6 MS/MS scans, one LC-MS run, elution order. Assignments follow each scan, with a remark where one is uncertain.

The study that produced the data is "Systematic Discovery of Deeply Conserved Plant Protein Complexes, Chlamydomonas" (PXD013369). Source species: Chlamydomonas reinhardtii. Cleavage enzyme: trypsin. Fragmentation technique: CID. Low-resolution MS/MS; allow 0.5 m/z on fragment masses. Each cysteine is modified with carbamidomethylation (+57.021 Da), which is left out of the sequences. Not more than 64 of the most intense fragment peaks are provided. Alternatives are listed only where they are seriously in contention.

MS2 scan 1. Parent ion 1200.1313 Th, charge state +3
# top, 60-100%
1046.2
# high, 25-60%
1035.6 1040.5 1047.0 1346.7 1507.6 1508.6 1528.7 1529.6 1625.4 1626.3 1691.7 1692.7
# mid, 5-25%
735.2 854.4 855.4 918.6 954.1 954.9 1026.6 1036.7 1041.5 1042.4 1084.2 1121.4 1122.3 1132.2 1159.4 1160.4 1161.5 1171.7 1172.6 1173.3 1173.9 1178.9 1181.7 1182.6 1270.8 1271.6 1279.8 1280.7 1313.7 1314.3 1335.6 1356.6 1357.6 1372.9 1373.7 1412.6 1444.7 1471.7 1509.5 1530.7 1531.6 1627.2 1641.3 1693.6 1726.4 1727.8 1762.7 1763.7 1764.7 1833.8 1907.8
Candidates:
  GYQPGAHTCSEM[Oxidation]GDPCAAYGDCGVGEFCDDVAK with an M+1 precursor | 0.85
Matched intensity: 59%
Fragment matches: 854.4 -> y7, 855.4 -> y7+i, 918.6 -> b17^2, 954.1 -> b18^2, 1035.6 -> b19^2, 1040.5 -> y9, 1046.2 -> y19^2, 1084.2 -> y30^3, 1121.4 -> b21^2, 1132.2 -> y21^2, 1279.8 -> b24^2, 1313.7 -> y24^2, 1335.6 -> b12, 1356.6 -> y12, 1357.6 -> y12+i, 1372.9 -> b26^2, 1471.7 -> y13, 1507.6 -> b14, 1508.6 -> b14+i, 1528.7 -> y14, 1529.6 -> y14+i, 1625.4 -> y30^2, 1641.3 -> b30^2, 1691.7 -> y15, 1692.7 -> y15+i, 1726.4 -> b32^2, 1762.7 -> y16, 1763.7 -> y16+i, 1833.8 -> y17

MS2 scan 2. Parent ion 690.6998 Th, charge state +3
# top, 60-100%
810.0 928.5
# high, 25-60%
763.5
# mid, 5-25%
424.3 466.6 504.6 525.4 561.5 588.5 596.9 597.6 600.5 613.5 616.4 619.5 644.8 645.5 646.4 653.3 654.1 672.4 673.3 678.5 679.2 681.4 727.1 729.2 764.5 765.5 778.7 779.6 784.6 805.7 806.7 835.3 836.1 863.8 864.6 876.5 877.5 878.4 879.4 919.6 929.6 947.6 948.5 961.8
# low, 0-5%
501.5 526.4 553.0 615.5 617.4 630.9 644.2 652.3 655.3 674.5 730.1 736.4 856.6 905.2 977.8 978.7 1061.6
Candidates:
  KIHGDDVNQNALFDIQIK with an M+2 precursor | 0.99
Matched intensity: 25%
Fragment matches: 561.5 -> b10^2, 596.9 -> b11^2, 616.4 -> y5, 617.4 -> y5+i, 653.3 -> b12^2, 727.1 -> b13^2, 763.5 -> y6, 764.5 -> y6+i, 784.6 -> b14^2, 876.5 -> y7, 877.5 -> y7+i, 879.4 -> b8, 947.6 -> y8, 948.5 -> y8+i, 1061.6 -> y9

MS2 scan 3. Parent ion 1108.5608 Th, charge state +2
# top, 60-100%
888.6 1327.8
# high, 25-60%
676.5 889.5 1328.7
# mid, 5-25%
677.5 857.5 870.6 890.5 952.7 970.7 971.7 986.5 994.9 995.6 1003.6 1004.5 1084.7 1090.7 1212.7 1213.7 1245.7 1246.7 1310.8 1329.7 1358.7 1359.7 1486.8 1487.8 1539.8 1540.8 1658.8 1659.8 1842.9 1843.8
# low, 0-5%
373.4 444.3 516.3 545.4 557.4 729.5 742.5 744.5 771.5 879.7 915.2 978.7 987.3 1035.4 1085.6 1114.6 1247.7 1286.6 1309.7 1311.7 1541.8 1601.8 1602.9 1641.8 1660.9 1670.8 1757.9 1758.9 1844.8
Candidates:
  LICAVGDKINQDPDMGDLLK with an M+1 precursor | 0.99
Matched intensity: 86%
Fragment matches: 373.4 -> y3, 545.4 -> y5, 557.4 -> b5, 676.5 -> y6, 677.5 -> y6+i, 729.5 -> b7, 857.5 -> b8, 879.7 -> y16^2, 888.6 -> y8, 889.5 -> y8+i, 915.2 -> y17^2, 952.7 -> b9-H2O, 970.7 -> b9, 971.7 -> b9+i, 994.9 -> y18^2, 1003.6 -> y9, 1004.5 -> y9+i, 1084.7 -> b10, 1085.6 -> b10+i, 1114.6 -> y10-NH3, 1212.7 -> b11, 1213.7 -> b11+i, 1245.7 -> y11, 1246.7 -> y11+i, 1309.7 -> b12-H2O, 1310.8 -> b12-NH3, 1311.7 -> b12-NH3+i, 1327.8 -> b12, 1328.7 -> b12+i, 1358.7 -> y12, 1359.7 -> y12+i, 1486.8 -> y13, 1487.8 -> y13+i, 1539.8 -> b14, 1540.8 -> b14+i, 1601.8 -> y14, 1602.9 -> y14+i, 1641.8 -> y15-NH3, 1658.8 -> y15, 1659.8 -> y15+i, 1670.8 -> b15, 1757.9 -> y16, 1758.9 -> y16+i, 1842.9 -> b17, 1843.8 -> b17+i

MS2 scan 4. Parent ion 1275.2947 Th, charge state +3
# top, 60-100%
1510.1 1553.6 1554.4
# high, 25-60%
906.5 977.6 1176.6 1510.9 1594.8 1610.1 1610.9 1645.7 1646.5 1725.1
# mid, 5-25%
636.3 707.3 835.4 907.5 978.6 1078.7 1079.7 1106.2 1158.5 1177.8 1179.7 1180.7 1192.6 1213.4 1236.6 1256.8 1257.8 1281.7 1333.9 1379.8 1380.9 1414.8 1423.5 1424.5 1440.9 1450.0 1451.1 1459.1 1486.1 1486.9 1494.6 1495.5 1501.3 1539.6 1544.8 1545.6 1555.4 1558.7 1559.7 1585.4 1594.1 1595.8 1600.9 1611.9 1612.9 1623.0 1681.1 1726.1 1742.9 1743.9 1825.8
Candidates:
  FVQSAAISPLFDHVVMGGGQ[Deamidated]DASQVTTTAAQAGGFEAR with an M+1 precursor | 0.45
  FVQSAAISPLFDHVVMGGGQDASQ[Deamidated]VTTTAAQAGGFEAR with an M+1 precursor | 0.25
  FVQ[Deamidated]SAAISPLFDHVVMGGGQDASQVTTTAAQAGGFEAR with an M+1 precursor | 0.10
  FVQSAAISPLFDHVVMGGGQDASQVTTTAAQAGGFEAR with an M+2 precursor | 0.05
A deamidated peptide is hard to tell from a heavier isotope of the unmodified one.
Fragment matches for the first candidate: 636.3 -> y6, 707.3 -> y7, 835.4 -> y8, 906.5 -> y9, 907.5 -> y9+i, 977.6 -> y10, 978.6 -> y10+i, 1078.7 -> y11, 1158.5 -> b23^2, 1179.7 -> y12, 1180.7 -> y12+i, 1379.8 -> y14, 1380.9 -> y14+i, 1414.8 -> b28-H2O^2, 1459.1 -> b29^2, 1501.3 -> y30-H2O^2, 1510.1 -> y30^2, 1553.6 -> y31^2, 1585.4 -> b32-H2O^2, 1594.8 -> y16, 1595.8 -> y16+i, 1610.1 -> y32^2, 1623.0 -> b33^2, 1645.7 -> y33^2, 1725.1 -> y35^2 or b35^2, 1742.9 -> b16, 1743.9 -> b16+i

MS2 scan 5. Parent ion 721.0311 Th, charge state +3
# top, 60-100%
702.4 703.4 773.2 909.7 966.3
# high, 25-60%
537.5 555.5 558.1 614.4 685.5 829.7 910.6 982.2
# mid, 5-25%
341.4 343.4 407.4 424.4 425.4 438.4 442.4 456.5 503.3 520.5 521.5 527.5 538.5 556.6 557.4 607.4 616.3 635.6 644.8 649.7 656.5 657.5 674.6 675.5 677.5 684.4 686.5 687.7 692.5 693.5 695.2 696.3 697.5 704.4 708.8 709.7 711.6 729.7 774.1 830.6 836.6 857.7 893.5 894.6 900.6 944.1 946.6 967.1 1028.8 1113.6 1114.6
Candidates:
  NDLCISGALHSVDQYLNIK with an M+1 precursor | 0.50
Fragment matches: 503.3 -> b4, 616.3 -> b5, 729.7 -> y13^2, 773.2 -> y14^2, 829.7 -> y15^2, 893.5 -> y7, 900.6 -> y16-H2O^2, 909.7 -> y16^2, 966.3 -> y17^2

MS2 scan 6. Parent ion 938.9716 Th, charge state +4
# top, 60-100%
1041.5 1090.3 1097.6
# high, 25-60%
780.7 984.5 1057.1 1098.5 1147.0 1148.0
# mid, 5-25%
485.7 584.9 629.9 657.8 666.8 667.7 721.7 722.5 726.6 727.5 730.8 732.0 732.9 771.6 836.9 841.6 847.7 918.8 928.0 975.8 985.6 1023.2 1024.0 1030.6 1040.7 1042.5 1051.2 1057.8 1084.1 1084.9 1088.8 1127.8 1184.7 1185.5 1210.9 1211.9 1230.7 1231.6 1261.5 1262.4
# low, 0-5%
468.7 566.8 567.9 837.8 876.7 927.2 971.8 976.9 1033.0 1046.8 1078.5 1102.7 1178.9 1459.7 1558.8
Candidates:
  TVGNIVTGNDMQTQVIINCGALACLHN[Deamidated]LLMTNHK with an M+1 precursor | 0.35
  TVGNIVTGNDMQTQVIINCGALACLHNLLMTN[Deamidated]HK with an M+1 precursor | 0.30
  TVGNIVTGNDMQTQVIIN[Deamidated]CGALACLHNLLMTNHK with an M+1 precursor | 0.20
Fragment matches for the first candidate: 847.7 -> y15^2, 984.5 -> y17^2, 1041.5 -> y18^2, 1057.1 -> y28^3, 1084.1 -> y29-H2O^3, 1090.3 -> y29^3, 1097.6 -> y19^2, 1102.7 -> b11, 1147.0 -> y20^2, 1184.7 -> y32^3, 1210.9 -> y21^2, 1230.7 -> b12, 1231.6 -> b12+i, 1261.5 -> y22^2, 1459.7 -> b14, 1558.8 -> b15